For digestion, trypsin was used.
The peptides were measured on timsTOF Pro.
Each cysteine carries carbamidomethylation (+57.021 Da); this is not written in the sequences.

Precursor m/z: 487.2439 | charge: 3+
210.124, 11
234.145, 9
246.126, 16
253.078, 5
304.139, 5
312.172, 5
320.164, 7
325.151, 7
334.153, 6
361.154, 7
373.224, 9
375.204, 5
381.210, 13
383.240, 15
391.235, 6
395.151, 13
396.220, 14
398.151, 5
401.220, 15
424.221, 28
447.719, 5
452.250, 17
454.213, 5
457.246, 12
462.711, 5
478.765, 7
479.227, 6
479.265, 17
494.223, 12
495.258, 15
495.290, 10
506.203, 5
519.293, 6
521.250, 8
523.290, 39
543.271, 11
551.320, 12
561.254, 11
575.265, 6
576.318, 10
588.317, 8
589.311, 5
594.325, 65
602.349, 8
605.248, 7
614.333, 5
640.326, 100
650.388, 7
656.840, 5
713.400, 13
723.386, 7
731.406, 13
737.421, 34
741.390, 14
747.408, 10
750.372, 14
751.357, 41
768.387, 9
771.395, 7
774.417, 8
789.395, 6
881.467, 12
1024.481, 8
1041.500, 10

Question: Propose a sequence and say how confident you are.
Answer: FATVCIQPCHVK (almost certain)

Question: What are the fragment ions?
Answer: 320.164 is b3, 361.154 is internal TVC, 383.240 is y3, 395.151 is internal PCH, 401.220 is b4-H2O, 494.223 is internal PCHV, 521.250 is y8++, 543.271 is y4, 561.254 is b5-H2O, 640.326 is y5, 656.840 is y11++, 751.357 is y6-NH3, 768.387 is y6, 881.467 is y7, 1024.481 is y8-NH3, 1041.500 is y8